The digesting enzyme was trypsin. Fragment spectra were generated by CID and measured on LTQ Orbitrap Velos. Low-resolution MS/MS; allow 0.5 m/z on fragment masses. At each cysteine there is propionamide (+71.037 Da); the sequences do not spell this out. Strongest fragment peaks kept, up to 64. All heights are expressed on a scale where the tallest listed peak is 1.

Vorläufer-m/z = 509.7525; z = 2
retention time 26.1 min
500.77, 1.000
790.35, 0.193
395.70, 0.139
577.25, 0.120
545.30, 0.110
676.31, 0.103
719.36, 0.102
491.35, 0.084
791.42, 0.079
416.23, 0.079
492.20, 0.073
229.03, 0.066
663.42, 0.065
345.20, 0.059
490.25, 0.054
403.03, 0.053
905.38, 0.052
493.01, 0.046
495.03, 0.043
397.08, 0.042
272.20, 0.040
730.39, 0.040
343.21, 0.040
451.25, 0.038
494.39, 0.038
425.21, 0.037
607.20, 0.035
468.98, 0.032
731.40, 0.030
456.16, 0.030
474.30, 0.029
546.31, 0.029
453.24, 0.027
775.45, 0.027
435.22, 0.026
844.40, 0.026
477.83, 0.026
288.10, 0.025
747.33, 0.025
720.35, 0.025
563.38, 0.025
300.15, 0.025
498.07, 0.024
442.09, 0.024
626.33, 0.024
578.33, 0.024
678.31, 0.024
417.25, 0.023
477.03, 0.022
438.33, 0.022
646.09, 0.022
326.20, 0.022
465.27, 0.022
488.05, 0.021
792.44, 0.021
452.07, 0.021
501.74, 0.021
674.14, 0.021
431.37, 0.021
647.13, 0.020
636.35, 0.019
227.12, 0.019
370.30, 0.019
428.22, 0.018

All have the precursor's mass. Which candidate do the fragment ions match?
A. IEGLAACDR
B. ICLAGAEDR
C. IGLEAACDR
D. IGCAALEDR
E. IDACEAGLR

Option E. Matches (b and y ions) = 5 for A, 6 for B, 3 for C, 6 for D and 15 for E.

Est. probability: 99%
Explained peaks:
precursor-H2O 2+: 500.77
y7: 790.35
y7 2+: 395.70
y5: 545.30
y6: 719.36
y7 M+1: 791.42
y4: 416.23
b2: 229.03
y3: 345.20
y8: 905.38
a3: 272.20
b4-H2O: 456.16
b4: 474.30
y5 M+1: 546.31
b8: 844.40
y2: 288.10
y6 M+1: 720.35
b3: 300.15
y4 M+1: 417.25